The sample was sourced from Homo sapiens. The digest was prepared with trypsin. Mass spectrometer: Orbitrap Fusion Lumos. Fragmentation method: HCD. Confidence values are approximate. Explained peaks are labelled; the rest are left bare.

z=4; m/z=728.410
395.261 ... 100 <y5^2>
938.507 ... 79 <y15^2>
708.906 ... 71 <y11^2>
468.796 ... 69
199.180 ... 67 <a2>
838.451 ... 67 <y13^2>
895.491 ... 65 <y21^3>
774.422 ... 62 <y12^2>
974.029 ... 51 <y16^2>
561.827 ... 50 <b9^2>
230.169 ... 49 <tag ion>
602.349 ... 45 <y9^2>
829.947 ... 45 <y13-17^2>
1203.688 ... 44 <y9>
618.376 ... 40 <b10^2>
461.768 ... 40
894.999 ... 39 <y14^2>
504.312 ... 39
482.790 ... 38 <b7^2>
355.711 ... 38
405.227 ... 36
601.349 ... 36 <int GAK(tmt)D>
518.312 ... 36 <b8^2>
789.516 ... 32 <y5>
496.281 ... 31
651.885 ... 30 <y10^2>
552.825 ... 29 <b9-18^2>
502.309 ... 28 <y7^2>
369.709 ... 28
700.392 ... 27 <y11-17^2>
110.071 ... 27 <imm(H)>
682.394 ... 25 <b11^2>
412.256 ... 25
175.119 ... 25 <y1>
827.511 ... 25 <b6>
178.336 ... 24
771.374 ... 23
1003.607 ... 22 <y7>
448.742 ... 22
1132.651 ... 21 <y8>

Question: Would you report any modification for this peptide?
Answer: Yes, record a TMT 6/10/11-plex tag on K5 and a TMT 6/10/11-plex tag on K19.

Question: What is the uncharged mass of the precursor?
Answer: Using (m/z − 1.00728) × 4, the mass is 2909.611 Da.

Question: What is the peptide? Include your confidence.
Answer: IIGAK(tmt)DHASIQMNVAEVDK(tmt)VTGR (almost certain)

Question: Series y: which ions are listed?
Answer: y1, y5, y7, y8, y9, y10, y11, y12, y13, y14, y15, y16 and y21.

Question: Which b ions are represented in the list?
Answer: b6, b7, b8, b9, b10 and b11.